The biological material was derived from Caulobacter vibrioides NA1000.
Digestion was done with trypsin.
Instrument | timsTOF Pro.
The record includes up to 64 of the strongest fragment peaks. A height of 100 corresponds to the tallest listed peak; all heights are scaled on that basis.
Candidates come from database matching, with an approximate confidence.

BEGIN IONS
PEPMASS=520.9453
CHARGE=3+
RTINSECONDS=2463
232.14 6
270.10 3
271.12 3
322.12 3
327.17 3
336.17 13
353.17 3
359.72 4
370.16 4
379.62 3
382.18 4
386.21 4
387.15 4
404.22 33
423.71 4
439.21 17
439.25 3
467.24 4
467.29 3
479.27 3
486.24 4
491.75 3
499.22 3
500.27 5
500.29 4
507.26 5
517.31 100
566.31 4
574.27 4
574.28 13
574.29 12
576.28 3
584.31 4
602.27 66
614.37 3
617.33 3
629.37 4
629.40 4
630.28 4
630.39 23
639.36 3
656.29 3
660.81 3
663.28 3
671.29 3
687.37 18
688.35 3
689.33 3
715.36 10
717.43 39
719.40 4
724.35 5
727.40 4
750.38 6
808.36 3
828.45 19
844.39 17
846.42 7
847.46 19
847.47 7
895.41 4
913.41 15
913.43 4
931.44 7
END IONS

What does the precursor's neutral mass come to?
First m/z − 1.00728, then × 3: 1559.814 Da.

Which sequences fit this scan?
MHLGYIESLLQTR
Estimated confidence: 0.99

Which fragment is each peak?
404.22 y3, 517.31 y4, 630.39 y5, 717.43 y6, 439.21 b4, 602.27 b5, 715.36 b6, 844.39 b7, 931.44 b8, 386.21 y3-H2O, 500.29 y4-NH3, 828.45 y7-H2O, 913.43 b8-H2O, 574.28 a5, 687.37 a6

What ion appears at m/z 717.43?
m/z 717.43: y6, the last 6 residues (SLLQTR), charge 1+.

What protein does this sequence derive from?
FtsZ-localized protein A (fzlA, A0A0H3CDY2), residues 145 to 157.

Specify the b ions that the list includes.
b4, b5, b6, b7 and b8.

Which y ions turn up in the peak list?
y3, y4, y5 and y6.